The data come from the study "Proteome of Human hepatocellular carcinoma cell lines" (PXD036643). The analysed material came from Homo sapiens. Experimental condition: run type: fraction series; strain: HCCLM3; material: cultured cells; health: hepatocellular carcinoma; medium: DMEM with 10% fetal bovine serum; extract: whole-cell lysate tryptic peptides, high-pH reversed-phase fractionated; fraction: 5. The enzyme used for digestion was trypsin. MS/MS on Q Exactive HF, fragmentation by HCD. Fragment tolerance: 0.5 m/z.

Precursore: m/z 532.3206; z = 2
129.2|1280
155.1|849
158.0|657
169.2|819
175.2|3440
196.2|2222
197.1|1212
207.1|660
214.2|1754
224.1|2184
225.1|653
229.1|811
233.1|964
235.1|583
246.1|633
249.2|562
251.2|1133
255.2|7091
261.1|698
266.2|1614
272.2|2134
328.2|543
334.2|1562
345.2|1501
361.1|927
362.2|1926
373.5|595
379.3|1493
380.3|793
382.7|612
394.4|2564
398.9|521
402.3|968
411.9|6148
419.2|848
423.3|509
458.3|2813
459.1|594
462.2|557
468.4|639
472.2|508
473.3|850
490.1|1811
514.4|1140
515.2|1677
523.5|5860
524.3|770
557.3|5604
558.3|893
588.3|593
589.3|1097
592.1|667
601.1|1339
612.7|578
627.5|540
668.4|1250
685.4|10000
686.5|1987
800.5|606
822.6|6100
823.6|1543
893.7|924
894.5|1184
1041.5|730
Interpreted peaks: y1 175.2; y2 246.1; y3 345.2; y4 458.3; y5 557.3; y6 685.4; y7 822.6; y7^2+ 411.9; y8^2+ 468.4; b3 379.3; y1-NH3 158.0; y2-NH3 229.1; y3-NH3 328.2; y6-NH3 668.4; b2-H2O 224.1; b3-H2O 361.1; b3-NH3 362.2; b4-NH3 490.1; b5-H2O 588.3; b5-NH3 589.3; b7-H2O 800.5; a2 214.2; parent-H2O^2+ 523.5; y4 isotope 459.1; y5 isotope 558.3; y6 isotope 686.5; y7 isotope 823.6
Peptide call: QLHQVIVAR
ID confidence: firm, 99%
Also possible: none
Modifications: none | Error: -3.0 ppm | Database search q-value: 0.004 | Source protein: Calpain-2 catalytic subunit (CAPN2, P17655) | Observed mass: 1062.627 Da | Peptide ends: one end was not made by the enzyme | Order taken from the database: none